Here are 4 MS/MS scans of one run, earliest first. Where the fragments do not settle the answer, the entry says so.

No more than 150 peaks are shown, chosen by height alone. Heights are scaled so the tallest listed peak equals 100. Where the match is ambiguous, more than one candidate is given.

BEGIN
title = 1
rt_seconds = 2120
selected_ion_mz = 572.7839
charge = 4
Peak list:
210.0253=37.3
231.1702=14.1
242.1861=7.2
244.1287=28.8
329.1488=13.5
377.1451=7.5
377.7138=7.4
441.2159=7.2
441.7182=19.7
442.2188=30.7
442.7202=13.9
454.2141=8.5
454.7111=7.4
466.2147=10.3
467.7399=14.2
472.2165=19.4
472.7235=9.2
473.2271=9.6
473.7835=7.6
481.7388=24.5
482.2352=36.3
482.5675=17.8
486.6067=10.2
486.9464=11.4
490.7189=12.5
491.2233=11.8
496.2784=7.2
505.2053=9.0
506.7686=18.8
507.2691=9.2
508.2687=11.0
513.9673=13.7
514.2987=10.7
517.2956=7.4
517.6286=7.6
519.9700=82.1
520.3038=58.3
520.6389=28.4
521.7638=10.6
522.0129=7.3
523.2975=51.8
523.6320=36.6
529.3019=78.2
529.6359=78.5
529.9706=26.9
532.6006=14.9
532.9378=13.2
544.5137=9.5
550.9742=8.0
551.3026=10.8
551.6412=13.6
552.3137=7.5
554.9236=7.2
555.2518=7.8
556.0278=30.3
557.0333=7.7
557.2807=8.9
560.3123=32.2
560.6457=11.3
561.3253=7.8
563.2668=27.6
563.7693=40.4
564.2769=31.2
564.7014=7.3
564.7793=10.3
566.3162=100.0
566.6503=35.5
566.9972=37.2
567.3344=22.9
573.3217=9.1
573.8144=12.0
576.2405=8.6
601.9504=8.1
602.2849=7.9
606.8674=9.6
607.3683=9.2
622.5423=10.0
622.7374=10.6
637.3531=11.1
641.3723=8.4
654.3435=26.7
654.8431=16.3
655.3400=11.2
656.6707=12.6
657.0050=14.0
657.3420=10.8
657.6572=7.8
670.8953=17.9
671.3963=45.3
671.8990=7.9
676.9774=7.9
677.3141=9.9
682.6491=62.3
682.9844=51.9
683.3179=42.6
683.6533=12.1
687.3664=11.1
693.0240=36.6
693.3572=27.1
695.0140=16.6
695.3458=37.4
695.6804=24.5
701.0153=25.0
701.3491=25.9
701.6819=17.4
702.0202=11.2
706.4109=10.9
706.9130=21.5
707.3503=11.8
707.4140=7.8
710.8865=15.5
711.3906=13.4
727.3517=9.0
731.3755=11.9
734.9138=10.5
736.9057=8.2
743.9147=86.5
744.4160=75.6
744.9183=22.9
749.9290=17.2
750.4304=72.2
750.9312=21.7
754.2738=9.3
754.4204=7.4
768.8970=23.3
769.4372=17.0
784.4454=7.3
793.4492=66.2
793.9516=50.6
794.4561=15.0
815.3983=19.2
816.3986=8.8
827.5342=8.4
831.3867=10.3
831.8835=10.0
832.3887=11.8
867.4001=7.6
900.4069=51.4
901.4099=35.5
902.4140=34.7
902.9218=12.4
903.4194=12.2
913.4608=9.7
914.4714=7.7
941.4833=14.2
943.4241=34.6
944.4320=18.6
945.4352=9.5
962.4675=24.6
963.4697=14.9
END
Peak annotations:
242.1861  b2
490.7189  y7^2
491.2233  y7^2+i
601.9504  y17^3
602.2849  y17^3+i
654.3435  b14^2
654.8431  b14^2+i
655.3400  b14^2+2i
656.6707  b19^3
657.0050  b19^3+i
657.3420  b19^3+2i
682.6491  y19^3
682.9844  y19^3+i
683.3179  y19^3+2i
683.6533  y19^3+3i
695.0140  b20^3
695.3458  b20^3+i
695.6804  b20^3+2i
710.8865  b15^2
711.3906  b15^2+i
754.2738  y5
831.3867  y15^2
831.8835  y15^2+i
832.3887  y15^2+2i
Interpretation: LKNQAAPGGRGAADIIHC[Carbamidomethyl]HDW picked at isotope +1
Confidence in the match: about even, 50%

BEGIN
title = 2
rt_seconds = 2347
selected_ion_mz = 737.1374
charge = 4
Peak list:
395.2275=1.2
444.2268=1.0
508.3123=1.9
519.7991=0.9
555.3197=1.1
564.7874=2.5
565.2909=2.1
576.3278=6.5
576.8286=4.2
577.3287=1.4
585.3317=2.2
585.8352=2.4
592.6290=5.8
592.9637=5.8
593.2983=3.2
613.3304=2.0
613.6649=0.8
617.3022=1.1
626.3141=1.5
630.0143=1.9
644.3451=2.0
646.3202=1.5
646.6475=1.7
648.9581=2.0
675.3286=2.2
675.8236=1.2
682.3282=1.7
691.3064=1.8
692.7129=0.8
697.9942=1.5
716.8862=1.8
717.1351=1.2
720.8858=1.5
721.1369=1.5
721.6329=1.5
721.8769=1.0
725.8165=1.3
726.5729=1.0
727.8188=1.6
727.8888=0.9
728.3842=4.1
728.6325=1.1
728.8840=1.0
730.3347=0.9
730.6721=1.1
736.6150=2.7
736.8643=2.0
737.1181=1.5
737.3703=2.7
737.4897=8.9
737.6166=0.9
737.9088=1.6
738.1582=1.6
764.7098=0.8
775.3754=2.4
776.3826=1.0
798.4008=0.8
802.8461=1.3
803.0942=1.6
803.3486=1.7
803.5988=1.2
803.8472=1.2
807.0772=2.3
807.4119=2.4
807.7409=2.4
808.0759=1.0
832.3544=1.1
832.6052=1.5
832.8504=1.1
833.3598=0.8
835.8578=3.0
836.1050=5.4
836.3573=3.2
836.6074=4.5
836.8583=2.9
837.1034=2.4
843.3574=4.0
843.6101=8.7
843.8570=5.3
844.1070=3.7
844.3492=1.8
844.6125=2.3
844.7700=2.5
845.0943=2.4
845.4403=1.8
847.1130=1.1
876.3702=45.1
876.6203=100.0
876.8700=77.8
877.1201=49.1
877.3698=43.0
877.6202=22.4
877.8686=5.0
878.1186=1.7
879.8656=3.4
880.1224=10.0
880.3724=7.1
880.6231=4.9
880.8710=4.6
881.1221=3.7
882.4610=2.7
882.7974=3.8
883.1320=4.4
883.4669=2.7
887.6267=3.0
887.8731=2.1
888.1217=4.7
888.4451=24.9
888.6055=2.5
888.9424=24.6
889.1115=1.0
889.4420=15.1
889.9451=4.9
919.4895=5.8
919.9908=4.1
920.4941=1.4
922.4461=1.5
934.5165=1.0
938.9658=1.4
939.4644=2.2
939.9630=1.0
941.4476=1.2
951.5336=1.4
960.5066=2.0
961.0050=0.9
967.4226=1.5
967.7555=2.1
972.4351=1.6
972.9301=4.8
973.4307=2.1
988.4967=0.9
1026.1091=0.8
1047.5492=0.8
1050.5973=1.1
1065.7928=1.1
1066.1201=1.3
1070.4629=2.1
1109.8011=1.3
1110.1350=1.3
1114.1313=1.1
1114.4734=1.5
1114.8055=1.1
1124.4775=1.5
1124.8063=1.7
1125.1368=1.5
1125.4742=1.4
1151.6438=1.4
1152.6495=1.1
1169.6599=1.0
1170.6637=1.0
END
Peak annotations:
395.2275  b4-H2O
508.3123  b5-H2O
576.3278  b11-H2O^2
576.8286  b11-H2O^2+i
577.3287  b11-H2O^2+2i
585.3317  b11^2
585.8352  b11^2+i
592.6290  y17^3
592.9637  y17^3+i
593.2983  y17^3+2i
626.3141  y18^3
720.8858  prec-CH4SO^4
721.1369  prec-CH4SO^4+i
807.0772  y23^3
807.4119  y23^3+i
807.7409  y23^3+2i
808.0759  y23^3+3i
844.7700  y24^3
882.4610  y25^3
882.7974  y25^3+i
883.1320  y25^3+2i
883.4669  y25^3+3i
888.4451  y17^2
888.9424  y17^2+i
889.4420  y17^2+2i
889.9451  y17^2+3i
938.9658  y18^2
939.4644  y18^2+i
939.9630  y18^2+2i
951.5336  b9-H2O
988.4967  y19^2
1047.5492  b20-NH3^2
1050.5973  b10-H2O
1151.6438  b11-H2O
1152.6495  b11-H2O+i
1169.6599  b11
1170.6637  b11+i
Interpretation: EGILLKPAM[Oxidation]VTPGADC[Carbamidomethyl]KNKAGPAKVAEY picked at isotope +1
Confidence in the match: about even, 60%

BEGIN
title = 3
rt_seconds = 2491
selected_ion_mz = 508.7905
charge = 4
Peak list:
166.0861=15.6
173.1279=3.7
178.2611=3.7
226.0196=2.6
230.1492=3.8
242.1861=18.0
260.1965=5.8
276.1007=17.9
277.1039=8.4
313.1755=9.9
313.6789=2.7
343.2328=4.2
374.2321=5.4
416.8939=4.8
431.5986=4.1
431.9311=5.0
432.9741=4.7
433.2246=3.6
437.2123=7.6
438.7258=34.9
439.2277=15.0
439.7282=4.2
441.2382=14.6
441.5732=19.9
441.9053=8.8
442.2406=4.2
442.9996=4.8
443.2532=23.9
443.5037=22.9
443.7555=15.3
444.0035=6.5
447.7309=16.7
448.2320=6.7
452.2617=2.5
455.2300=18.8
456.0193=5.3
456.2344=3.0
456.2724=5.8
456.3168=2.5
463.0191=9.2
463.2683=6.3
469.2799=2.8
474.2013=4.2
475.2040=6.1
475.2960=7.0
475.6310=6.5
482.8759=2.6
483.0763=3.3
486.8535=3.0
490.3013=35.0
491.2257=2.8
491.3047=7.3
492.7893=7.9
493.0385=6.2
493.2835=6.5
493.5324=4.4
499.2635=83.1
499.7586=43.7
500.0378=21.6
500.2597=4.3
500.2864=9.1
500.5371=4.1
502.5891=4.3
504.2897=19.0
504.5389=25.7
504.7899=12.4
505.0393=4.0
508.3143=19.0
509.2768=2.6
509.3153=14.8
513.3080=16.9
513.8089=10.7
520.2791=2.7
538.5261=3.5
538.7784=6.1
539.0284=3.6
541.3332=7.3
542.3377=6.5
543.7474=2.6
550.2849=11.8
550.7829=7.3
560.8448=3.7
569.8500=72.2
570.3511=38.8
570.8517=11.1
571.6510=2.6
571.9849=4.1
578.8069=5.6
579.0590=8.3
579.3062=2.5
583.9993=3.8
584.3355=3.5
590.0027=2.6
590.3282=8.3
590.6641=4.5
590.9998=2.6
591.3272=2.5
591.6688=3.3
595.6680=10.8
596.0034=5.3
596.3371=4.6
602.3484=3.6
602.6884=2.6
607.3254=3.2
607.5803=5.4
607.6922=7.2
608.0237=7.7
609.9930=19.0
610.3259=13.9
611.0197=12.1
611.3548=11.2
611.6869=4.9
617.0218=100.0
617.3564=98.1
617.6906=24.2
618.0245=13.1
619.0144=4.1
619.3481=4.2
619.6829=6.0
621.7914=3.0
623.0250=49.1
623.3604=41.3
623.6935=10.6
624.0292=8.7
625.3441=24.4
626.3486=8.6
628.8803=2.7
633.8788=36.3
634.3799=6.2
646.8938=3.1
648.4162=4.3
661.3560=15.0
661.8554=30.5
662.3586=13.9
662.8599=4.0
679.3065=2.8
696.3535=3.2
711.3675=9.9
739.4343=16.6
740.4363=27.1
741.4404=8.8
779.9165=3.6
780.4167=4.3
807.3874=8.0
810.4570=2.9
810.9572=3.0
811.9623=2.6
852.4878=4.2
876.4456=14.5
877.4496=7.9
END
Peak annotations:
166.0861  y1
230.1492  b2
343.2328  b3
438.7258  y8-H2O^2
439.2277  y8-H2O^2+i
439.7282  y8-H2O^2+2i
447.7309  y8^2
448.2320  y8^2+i
456.3168  b4
504.2897  prec-H2O^4
504.5389  prec-NH3^4
504.7899  prec-NH3^4+i
505.0393  prec-NH3^4+2i
513.3080  b9^2
513.8089  b9^2+i
560.8448  b10-H2O^2
569.8500  b10^2
570.3511  b10^2+i
570.8517  b10^2+2i
590.0027  b16^3
623.0250  b17^3
623.3604  b17^3+i
623.6935  b17^3+2i
624.0292  b17^3+3i
696.3535  y6
779.9165  y14-H2O^2
780.4167  y14-H2O^2+i
876.4456  y8-H2O
877.4496  y8-H2O+i
Interpretation: TKLIPRNTTLPTSKSEVF
Confidence in the match: highly likely, 90%
Modifications: none
Intensity explained: 26%

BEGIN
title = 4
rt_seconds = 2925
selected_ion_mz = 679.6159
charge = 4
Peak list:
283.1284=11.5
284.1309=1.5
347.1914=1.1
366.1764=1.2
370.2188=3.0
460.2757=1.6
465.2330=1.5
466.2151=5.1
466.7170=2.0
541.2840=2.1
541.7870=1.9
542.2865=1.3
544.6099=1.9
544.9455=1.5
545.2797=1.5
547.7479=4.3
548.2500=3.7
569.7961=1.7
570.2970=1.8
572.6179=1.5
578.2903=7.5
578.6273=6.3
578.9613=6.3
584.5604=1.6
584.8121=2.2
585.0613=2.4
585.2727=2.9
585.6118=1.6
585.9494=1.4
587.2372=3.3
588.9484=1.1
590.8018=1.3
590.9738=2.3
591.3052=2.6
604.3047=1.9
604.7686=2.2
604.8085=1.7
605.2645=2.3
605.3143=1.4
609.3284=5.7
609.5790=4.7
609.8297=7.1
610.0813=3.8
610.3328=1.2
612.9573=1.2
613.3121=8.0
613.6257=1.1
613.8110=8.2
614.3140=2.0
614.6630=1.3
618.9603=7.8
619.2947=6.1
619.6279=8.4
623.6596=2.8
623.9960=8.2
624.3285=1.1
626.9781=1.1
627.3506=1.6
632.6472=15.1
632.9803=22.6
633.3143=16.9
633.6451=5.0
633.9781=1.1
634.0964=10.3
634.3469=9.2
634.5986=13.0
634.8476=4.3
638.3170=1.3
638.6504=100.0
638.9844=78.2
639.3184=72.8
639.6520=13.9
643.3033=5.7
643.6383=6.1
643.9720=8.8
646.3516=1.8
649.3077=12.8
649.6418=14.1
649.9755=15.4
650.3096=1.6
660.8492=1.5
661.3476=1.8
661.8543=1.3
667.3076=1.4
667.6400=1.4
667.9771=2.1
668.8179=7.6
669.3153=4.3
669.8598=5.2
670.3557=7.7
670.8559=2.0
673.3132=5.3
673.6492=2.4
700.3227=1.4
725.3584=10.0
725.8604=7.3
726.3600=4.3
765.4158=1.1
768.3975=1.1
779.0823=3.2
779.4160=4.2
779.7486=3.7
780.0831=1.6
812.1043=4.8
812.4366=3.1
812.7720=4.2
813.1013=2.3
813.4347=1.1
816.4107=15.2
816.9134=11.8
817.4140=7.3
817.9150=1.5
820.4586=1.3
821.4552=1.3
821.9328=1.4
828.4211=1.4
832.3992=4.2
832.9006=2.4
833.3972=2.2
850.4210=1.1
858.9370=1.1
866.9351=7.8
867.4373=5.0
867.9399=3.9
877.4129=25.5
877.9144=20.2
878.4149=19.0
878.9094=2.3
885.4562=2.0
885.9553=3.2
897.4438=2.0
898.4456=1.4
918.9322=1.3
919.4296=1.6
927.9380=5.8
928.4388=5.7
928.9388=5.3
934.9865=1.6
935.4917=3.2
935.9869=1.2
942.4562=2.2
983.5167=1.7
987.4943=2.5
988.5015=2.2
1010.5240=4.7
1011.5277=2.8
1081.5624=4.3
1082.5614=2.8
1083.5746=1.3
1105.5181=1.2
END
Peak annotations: none
Interpretation: unknown

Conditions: Sample origin: Chlamydomonas reinhardtii. Native lysate fractionated on BioSep SEC-s-4000; fractions crosslinked with 0.5 mM DSSO for 1 h, ultrafiltered, reduced/alkylated, digested with trypsin or chymotrypsin, C18 desalted; Orbitrap Fusion Lumos, 135 min data-dependent MS2 (CID) and MS3 (HCD) crosslink method. Conditions of this sample: run type: fraction series; strain: UTEX 90; material: whole-cell native extract; treatment: DSSO crosslinking (0.5 mM, 1 hour); extract: size exclusion chromatography fraction of native extract; fraction: SEC fraction 19. Digested with chymotrypsin. Instrument: Orbitrap Fusion Lumos (fragmentation by CID).